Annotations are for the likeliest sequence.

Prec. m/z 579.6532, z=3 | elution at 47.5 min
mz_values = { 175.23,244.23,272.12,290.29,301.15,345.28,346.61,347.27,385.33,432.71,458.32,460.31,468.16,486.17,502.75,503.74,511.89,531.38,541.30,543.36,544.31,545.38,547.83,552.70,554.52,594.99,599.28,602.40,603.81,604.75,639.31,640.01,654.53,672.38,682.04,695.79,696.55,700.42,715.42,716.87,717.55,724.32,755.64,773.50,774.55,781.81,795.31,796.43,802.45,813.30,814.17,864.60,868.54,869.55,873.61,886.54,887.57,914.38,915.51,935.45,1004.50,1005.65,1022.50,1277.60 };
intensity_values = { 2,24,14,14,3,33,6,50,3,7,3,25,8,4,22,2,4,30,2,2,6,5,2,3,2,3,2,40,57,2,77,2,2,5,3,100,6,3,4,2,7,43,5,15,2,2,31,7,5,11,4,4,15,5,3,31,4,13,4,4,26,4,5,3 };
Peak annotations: 175.23 y1; 290.29 y2; 347.27 y3; 460.31 y4; 531.38 y5; 602.40 y6; 802.45 y8; 873.61 y9; 554.52 b4; 717.55 b5; 864.60 b6; 935.45 b7; 1022.50 b8; 511.89 b8(2+); 603.81 b10(2+); 639.31 b11(2+); 695.79 b12(2+); 724.32 b13(2+); 272.12 y2-H2O; 700.42 b5-NH3; 594.99 b10-H2O(2+); 502.75 b8-H2O(2+) or y10-NH3(2+)
First choice: [+57.0215]-RVIQYFASIAAIGDR, probability 0.70; or something unlisted, probability 0.30
Precursor neutral mass: 1735.938 Da

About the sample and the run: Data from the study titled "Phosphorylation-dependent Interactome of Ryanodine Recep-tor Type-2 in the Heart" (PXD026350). Sample from Mus musculus. Experimental condition: material: heart ventricle lysate; treatment: anti-RyR2 antibody. Protease: trypsin. Note that the data were acquired on LTQ Orbitrap Discovery with CID fragmentation. Fragment m/z values are accurate only to about 0.5.